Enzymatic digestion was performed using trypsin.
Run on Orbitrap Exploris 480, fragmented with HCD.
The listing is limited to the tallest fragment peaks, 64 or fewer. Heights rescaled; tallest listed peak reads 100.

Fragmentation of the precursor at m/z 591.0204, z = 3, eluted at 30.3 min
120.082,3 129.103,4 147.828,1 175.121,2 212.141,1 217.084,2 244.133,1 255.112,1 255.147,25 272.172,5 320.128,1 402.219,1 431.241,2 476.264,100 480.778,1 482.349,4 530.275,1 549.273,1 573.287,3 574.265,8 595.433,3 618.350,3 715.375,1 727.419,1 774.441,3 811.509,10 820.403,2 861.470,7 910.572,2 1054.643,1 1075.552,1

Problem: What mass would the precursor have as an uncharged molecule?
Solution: Neutral mass: 1770.039 Da; formula: (m/z − 1.00728) × 3.

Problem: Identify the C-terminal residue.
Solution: That is lysine (K).

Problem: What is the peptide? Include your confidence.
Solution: RLVLLTDVSGVLDKDK, probability 0.99

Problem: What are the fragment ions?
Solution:
  129.103 y1-H2O+
  244.133 y2-H2O+
  431.241 y8++
  480.778 y9++
  482.349 b4+
  595.433 b5+
  618.350 y5+
  774.441 y7+
  811.509 b7+
  861.470 y8+
  910.572 b8+
  1054.643 b10+

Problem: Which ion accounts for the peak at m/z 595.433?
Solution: m/z 595.433 represents b5+, namely the first 5 residues (RLVLL), charge 1+.